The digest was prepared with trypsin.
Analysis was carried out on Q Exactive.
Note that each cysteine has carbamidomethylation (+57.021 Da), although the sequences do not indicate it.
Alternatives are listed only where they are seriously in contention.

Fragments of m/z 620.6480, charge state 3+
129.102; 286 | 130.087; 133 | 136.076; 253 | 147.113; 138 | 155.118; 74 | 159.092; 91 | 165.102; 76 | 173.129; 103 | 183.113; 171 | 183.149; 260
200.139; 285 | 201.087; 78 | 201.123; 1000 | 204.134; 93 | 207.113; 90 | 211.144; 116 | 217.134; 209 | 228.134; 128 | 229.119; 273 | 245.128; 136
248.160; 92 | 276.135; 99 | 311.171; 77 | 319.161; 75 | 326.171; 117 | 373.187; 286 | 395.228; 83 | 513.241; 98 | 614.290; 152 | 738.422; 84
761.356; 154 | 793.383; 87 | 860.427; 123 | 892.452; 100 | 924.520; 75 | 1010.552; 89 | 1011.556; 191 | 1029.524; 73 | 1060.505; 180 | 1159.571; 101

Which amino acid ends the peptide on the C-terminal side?
The residue is lysine (K).

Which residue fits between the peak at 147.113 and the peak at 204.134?
Gap of 57.021 observed, consistent with residue mass 57.021 for glycine (G).

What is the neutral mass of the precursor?
Applying (m/z − 1.00728) × 3 yields 1858.922 Da.

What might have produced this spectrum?
LSQPFQVAEVFTGHDGK, probability 99%

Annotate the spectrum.
147.113: y1, 204.134: y2, 319.161: y3, 513.241: y5, 614.290: y6, 761.356: y7, 860.427: y8, 1060.505: y10, 1159.571: y11, 201.123: b2, 129.102: y1-H2O, 130.087: y1-NH3, 183.113: b2-H2O, 311.171: b3-H2O, 173.129: a2, 200.139: int(QV-CO), 201.087: int(AE), 217.134: int(PF-CO), 228.134: int(QV), 229.119: int(EV), 245.128: int(PF), 276.135: int(FQ), 373.187: int(QPF)

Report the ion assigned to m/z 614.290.
Identity of m/z 614.290: y6 - the last 6 residues (TGHDGK), charge 1+.

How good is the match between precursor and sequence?
Since the calculated m/z is 620.6477, the error works out to +0.4 ppm.

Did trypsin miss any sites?
No missed cleavages.

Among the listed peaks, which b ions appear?
b2.